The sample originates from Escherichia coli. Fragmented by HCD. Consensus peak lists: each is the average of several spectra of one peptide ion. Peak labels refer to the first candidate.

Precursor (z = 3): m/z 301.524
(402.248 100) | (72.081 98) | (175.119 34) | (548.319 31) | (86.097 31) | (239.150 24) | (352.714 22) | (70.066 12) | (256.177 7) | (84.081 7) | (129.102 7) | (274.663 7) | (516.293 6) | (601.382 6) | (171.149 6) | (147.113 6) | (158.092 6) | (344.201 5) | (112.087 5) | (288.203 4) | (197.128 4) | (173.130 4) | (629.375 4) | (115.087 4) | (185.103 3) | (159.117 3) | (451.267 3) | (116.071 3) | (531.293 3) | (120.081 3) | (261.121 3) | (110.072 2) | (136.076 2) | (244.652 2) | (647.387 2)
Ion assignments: 70.07 imm. P, 72.08 imm. V, 86.10 imm. L/I, 112.09 imm. R-NH3, 136.08 imm. Y, 158.09 y1-NH3, 171.15 a2, 175.12 y1, 256.18 int. VR, 261.12 int. PY, 274.66 y4^2+, 288.20 y2, 344.20 y5-NH3^2+, 352.71 y5^2+, 402.25 y6^2+, 451.27 y3, 516.29 int. VRPY, 531.29 y4-NH3, 548.32 y4
Best candidate: VVRPYIR
Confidence: 0.99
Modifications: none; Elemental formula: C42H71N13O9; Intensity explained: 82%; From protein: Catalase HPII (katE, P21179); Protein's organism: Escherichia coli; Residues whose order the peaks leave open: none